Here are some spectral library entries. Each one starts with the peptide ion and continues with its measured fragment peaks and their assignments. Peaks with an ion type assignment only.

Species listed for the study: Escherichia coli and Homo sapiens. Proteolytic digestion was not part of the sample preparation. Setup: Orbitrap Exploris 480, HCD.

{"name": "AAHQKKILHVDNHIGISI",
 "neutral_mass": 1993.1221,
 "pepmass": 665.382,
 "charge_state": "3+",
 "peakList": [[110.071, 558, "imm. H"], [132.102, 88, "y1"], [201.124, 91, "y2-H2O"], [219.134, 403, "y2"], [258.146, 70, "int. GIS"], [262.130, 68, "b3-H2O"], [280.141, 203, "b3"], [408.199, 105, "b4"], [514.314, 138, "b9^2+"], [563.846, 73, "b10^2+"], [618.024, 87, "y16^3+"], [621.361, 75, "b11^2+"], [659.709, 76, "parent-NH3^3+"], [678.381, 184, "b12^2+"], [738.401, 95, "b13-NH3^2+"], [746.912, 729, "b13^2+"], [803.452, 131, "b14^2+"], [831.963, 234, "b15^2+"], [868.454, 81, "y8"], [888.509, 84, "b16^2+"], [890.566, 84, "b8"], [917.533, 999, "y16-H2O^2+"], [967.520, 116, "y9"], [1104.582, 72, "y10"]]}
Chance of being right: 0.99

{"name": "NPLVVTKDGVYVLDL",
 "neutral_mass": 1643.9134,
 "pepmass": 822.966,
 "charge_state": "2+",
 "peakList": [[132.102, 109, "y1"], [136.076, 999, "imm. Y"], [184.109, 75, "a2"], [212.104, 316, "b2"], [229.119, 274, "y2-H2O"], [247.129, 220, "y2"], [307.178, 79, "b3-H2O"], [308.161, 190, "b3-NH3"], [325.188, 497, "b3"], [407.233, 102, "b4-NH3"], [424.256, 362, "b4"], [523.327, 156, "b5"], [924.517, 77, "b9"], [1023.586, 203, "b10"], [1122.609, 107, "y10"], [1186.647, 139, "b11"], [1221.677, 113, "y11"]]}
Chance of being right: 0.99

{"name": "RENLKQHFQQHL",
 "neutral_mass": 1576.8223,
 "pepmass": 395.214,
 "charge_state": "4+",
 "peakList": [[110.071, 999, "imm. H"], [120.081, 746, "imm. F"], [132.101, 206, "y1"], [269.162, 157, "y2"], [286.152, 97, "b2"], [400.197, 287, "b3"], [453.747, 437, "b7^2+"], [460.727, 97, "y7-NH3^2+"], [508.256, 121, "y4-NH3"], [513.276, 135, "b4"], [527.290, 103, "b8^2+"], [591.319, 136, "b9^2+"], [655.343, 160, "b10^2+"], [672.353, 117, "y5"]]}
Chance of being right: 0.99

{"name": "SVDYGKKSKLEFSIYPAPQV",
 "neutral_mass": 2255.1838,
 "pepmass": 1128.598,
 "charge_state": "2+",
 "peakList": [[159.113, 31, "a2"], [169.097, 19, "b2-H2O"], [186.123, 17, "int. GK"], [187.107, 16, "b2"], [198.124, 34, "int. PQ-CO"], [226.119, 281, "int. PQ"], [228.134, 20, "y2-H2O"], [229.118, 19, "y2-NH3"], [246.145, 50, "y2"], [302.135, 48, "b3"], [325.187, 16, "y3-H2O"], [326.171, 81, "y3-NH3"], [343.198, 999, "y3"], [394.209, 41, "int. PAPQ"], [414.234, 55, "y4"], [511.288, 360, "y5"], [674.351, 182, "y6"], [735.389, 20, "b13^2+"], [778.412, 57, "b7"], [791.924, 32, "b14^2+"], [859.471, 19, "y15-NH3^2+"], [864.452, 20, "b15-H2O^2+"], [865.444, 28, "b8"], [873.460, 103, "b15^2+"], [921.985, 41, "b16^2+"], [948.493, 18, "b17-H2O^2+"], [957.505, 110, "b17^2+"], [978.029, 18, "y17^2+"], [993.534, 36, "b9"], [1070.067, 40, "b19^2+"], [1106.622, 38, "b10"], [1119.601, 22, "parent-H2O^2+"], [1120.088, 22, "parent-NH3^2+"], [1235.660, 48, "b11"], [1382.732, 67, "b12"], [1469.762, 41, "b13"], [1478.784, 17, "y13"], [1554.857, 22, "a14"], [1564.831, 41, "b14-H2O"], [1582.847, 133, "b14"], [1717.924, 33, "a15"], [1727.909, 43, "b15-H2O"], [1728.886, 32, "b15-NH3"], [1745.920, 363, "b15"], [1895.994, 16, "b17-H2O"], [1914.007, 170, "b17"]]}
Chance of being right: 0.99